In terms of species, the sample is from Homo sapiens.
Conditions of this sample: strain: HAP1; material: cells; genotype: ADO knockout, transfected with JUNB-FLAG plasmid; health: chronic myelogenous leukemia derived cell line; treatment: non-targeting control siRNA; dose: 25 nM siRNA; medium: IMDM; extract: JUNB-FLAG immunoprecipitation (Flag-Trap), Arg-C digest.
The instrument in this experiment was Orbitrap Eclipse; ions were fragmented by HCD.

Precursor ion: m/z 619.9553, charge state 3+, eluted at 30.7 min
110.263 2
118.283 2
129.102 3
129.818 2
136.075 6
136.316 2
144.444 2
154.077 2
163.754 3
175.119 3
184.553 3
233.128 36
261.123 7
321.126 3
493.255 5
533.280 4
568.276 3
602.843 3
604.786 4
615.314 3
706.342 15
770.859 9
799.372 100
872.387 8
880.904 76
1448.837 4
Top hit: PYGEFERQQTEGNFR - high
Calculated mass: 1856.8442 Da | Explained intensity: 86% | Bonds covered: 7 of 14 | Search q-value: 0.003 | Taxon: Homo sapiens | Neutral mass: 1856.844 Da | Order taken from the database: F5-E6, R7-E11, G12-F14
Matched peaks:
  175.119 y1 +R
  493.255 y4 +GNF
  568.276 y9(2+)
  706.342 y11(2+) +FE
  770.859 y12(2+) +E
  799.372 y13(2+) +G
  880.904 y14(2+) +Y
  261.123 b2 +PY
  872.387 y14-NH3(2+)
  233.128 a2
  136.075 imm Y